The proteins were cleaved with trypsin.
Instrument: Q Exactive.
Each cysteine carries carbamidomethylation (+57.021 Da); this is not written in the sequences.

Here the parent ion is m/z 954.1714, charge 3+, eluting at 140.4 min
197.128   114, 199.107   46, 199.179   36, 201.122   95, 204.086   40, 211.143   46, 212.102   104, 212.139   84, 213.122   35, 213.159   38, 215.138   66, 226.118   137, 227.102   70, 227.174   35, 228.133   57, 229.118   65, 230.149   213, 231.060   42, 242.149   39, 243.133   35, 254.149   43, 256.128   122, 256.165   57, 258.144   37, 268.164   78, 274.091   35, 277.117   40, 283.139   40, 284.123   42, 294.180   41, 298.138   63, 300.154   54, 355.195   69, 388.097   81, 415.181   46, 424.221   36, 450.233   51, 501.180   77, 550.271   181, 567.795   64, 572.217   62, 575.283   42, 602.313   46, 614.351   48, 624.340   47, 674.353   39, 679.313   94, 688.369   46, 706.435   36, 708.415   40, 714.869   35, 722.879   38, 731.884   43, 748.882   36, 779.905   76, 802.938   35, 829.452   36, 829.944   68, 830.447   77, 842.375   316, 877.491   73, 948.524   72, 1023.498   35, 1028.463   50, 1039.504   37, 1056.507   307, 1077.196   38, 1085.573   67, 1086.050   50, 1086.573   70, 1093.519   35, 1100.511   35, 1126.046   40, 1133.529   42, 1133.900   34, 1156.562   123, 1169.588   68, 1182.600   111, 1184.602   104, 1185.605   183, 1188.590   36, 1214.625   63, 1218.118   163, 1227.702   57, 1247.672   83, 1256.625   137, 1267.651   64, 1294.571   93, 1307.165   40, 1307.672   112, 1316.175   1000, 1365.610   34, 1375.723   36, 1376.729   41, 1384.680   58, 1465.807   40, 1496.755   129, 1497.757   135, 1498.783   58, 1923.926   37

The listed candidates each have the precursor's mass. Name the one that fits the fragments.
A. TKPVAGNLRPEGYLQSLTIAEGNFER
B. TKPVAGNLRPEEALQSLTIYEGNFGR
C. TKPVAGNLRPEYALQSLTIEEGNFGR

Selected: B, TKPVAGNLRPEEALQSLTIYEGNFGR.

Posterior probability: 0.99
Fragment assignments: 197.128 [internal PV], 199.107 [internal PE-CO], 201.122 [internal SL], 212.139 [b2-H2O], 213.122 [b2-NH3], 215.138 [internal LT], 227.102 [internal PE], 228.133 [internal NL], 230.149 [b2], 242.149 [internal LQ], 268.164 [internal PVA], 550.271 [y5], 679.313 [y6], 802.938 [b15 2+], 842.375 [y7], 1056.507 [y9], 1169.588 [y10], 1182.600 [y21 2+], 1218.118 [y22 2+], 1256.625 [y11], 1267.651 [y23 2+], 1307.165 [y24-H2O 2+], 1307.672 [y24-NH3 2+], 1316.175 [y24 2+], 1384.680 [y12], 1497.757 [y13], 1923.926 [y17]